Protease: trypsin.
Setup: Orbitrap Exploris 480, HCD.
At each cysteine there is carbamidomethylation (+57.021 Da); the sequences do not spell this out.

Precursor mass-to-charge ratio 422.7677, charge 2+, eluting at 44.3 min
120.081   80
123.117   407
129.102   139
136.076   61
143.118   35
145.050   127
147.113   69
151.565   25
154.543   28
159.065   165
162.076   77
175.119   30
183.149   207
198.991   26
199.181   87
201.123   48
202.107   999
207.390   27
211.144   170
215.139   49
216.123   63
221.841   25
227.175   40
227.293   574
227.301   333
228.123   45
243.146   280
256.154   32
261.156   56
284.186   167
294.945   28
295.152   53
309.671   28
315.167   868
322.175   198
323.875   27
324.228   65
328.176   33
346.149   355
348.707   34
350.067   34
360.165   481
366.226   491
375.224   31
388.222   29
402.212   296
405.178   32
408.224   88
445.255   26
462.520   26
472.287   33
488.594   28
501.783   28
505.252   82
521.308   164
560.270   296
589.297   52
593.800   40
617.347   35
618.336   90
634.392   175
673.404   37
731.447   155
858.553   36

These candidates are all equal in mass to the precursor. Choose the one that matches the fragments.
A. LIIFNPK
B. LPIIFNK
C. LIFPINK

B, sequence LPIIFNK. Matching the b and y ions to the spectrum gives 4 for A, 9 for B and 5 for C.

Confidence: 99%
Peak assignments:
m/z 120.081: immonium F
m/z 129.102: y1-H2O
m/z 147.113: y1
m/z 183.149: a2
m/z 211.144: b2
m/z 243.146: y2-H2O
m/z 261.156: y2
m/z 324.228: b3
m/z 366.226: y6^2+
m/z 408.224: y3
m/z 521.308: y4
m/z 634.392: y5
m/z 731.447: y6